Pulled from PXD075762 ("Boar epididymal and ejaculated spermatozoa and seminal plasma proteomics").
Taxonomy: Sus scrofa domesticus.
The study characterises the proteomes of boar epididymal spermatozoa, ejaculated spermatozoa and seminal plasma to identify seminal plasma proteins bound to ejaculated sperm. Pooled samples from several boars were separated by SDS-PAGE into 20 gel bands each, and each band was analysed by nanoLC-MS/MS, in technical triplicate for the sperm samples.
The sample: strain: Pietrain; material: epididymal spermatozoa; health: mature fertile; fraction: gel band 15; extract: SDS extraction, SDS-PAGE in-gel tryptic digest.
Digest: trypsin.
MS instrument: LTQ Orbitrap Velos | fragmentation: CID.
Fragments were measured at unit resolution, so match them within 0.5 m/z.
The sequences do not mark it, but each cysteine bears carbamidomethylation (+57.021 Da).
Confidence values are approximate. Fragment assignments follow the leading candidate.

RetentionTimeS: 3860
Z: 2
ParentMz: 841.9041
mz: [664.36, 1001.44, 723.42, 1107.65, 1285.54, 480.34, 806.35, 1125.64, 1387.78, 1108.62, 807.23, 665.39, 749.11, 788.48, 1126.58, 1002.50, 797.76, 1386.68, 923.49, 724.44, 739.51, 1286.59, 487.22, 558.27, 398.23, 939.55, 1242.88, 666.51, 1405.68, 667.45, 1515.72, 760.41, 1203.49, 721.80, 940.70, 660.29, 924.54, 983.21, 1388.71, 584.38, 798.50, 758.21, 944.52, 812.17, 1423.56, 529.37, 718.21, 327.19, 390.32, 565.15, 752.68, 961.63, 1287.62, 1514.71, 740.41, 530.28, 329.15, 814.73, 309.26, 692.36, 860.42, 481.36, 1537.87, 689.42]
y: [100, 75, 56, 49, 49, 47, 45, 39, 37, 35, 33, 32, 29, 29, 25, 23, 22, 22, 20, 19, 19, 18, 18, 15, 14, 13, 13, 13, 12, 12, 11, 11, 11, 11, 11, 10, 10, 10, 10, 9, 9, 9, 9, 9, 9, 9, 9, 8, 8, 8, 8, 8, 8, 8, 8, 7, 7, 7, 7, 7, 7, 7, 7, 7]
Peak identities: y4 at 480.34 | y6 at 723.42 | y8 at 923.49 | y9 at 1125.64 | y10 at 1285.54 | y11 at 1386.68 | y12 at 1514.71 | y13(2+) at 806.35 | b4 at 398.23 | b5 at 558.27 | b6 at 760.41 | b10 at 1203.49 | b12 at 1423.56 | b12-H2O at 1405.68 | y4 M+1 at 481.36 | y6 M+1 at 724.44 | y8 M+1 at 924.54 | y9 M+1 at 1126.58 | y10 M+1 at 1286.59
Best match: APQTCW(ox)VTGWGYLK
Confidence in the match: toss-up, 40%
Next best: APQTCWVTGW(ox)GYLK - long shot, 35%; another sequence or form - long shot, 25%
Precursor neutral mass: 1681.794 Da